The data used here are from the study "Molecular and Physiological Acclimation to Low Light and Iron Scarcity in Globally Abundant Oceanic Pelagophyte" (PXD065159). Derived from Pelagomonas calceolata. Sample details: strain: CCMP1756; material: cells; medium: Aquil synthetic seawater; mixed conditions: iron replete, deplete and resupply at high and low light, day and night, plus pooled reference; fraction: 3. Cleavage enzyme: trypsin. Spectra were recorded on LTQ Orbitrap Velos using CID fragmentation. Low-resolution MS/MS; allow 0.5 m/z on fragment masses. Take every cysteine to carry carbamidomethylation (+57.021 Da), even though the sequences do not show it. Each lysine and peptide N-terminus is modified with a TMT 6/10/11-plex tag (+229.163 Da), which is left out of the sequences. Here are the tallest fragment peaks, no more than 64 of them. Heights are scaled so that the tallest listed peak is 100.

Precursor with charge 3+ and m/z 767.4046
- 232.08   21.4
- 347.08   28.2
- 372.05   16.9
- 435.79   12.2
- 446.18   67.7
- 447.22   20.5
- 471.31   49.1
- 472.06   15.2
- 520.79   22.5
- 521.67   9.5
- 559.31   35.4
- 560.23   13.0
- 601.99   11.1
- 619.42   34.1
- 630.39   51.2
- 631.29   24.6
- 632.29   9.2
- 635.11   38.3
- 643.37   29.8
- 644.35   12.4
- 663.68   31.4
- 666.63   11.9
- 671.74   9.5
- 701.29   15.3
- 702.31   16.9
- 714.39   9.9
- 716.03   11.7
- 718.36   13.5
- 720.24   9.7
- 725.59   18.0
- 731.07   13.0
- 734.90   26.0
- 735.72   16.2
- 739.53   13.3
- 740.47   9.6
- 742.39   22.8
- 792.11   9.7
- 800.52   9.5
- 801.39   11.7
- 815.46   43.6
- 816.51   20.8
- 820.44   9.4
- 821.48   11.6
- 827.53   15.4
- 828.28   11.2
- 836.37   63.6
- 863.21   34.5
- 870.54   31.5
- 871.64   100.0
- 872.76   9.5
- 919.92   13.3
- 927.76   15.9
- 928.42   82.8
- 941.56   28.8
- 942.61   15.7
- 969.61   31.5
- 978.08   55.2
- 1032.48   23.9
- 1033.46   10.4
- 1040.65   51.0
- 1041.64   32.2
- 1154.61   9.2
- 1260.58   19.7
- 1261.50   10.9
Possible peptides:
1) LQTAVQAVNNGCGGAAIVDGR [0.99]
Chemical formula: C92[13C]4H163N30[15N]O32S
Calculated mass: 2299.1906 Da
Precursor mass error: +0.6 ppm
Intensity explained: 67%
Bond coverage: 16 of 20
Source protein: acetylglutamate kinase (PECAL_1P33280, A0A8J2S7C4)
Location: 279-299
Residues the ladder does not order: L1-Q2, T3-A4, G20-R21
Ions assigned:
- 232.08   21.4 "y_2"
- 347.08   28.2 "y_3"
- 372.05   16.9 "n/a"
- 435.79   12.2 "n/a"
- 446.18   67.7 "y_4"
- 447.22   20.5 "y_4 isotope"
- 471.31   49.1 "b_2"
- 472.06   15.2 "n/a"
- 520.79   22.5 "n/a"
- 521.67   9.5 "n/a"
- 559.31   35.4 "y_5"
- 560.23   13.0 "y_5 isotope"
- 601.99   11.1 "n/a"
- 619.42   34.1 "n/a"
- 630.39   51.2 "y_6"
- 631.29   24.6 "y_6 isotope"
- 632.29   9.2 "n/a"
- 635.11   38.3 "b_10++"
- 643.37   29.8 "b_4"
- 644.35   12.4 "b_4 isotope"
- 663.68   31.4 "b_11++"
- 666.63   11.9 "n/a"
- 671.74   9.5 "n/a"
- 701.29   15.3 "y_7"
- 702.31   16.9 "n/a"
- 714.39   9.9 "n/a"
- 716.03   11.7 "y_15++"
- 718.36   13.5 "n/a"
- 720.24   9.7 "n/a"
- 725.59   18.0 "n/a"
- 731.07   13.0 "n/a"
- 734.90   26.0 "n/a"
- 735.72   16.2 "n/a"
- 739.53   13.3 "n/a"
- 740.47   9.6 "n/a"
- 742.39   22.8 "b_5"
- 792.11   9.7 "n/a"
- 800.52   9.5 "b_14++"
- 801.39   11.7 "n/a"
- 815.46   43.6 "y_9"
- 816.51   20.8 "y_9 isotope"
- 820.44   9.4 "y_17-H2O++"
- 821.48   11.6 "n/a"
- 827.53   15.4 "n/a"
- 828.28   11.2 "n/a"
- 836.37   63.6 "b_15++"
- 863.21   34.5 "n/a"
- 870.54   31.5 "b_6"
- 871.64   100.0 "b_16++"
- 872.76   9.5 "n/a"
- 919.92   13.3 "n/a"
- 927.76   15.9 "n/a"
- 928.42   82.8 "b_17++"
- 941.56   28.8 "b_7"
- 942.61   15.7 "b_7 isotope"
- 969.61   31.5 "n/a"
- 978.08   55.2 "n/a"
- 1032.48   23.9 "y_11"
- 1033.46   10.4 "y_11 isotope"
- 1040.65   51.0 "b_8"
- 1041.64   32.2 "b_8 isotope"
- 1154.61   9.2 "b_9"
- 1260.58   19.7 "y_13"
- 1261.50   10.9 "y_13 isotope"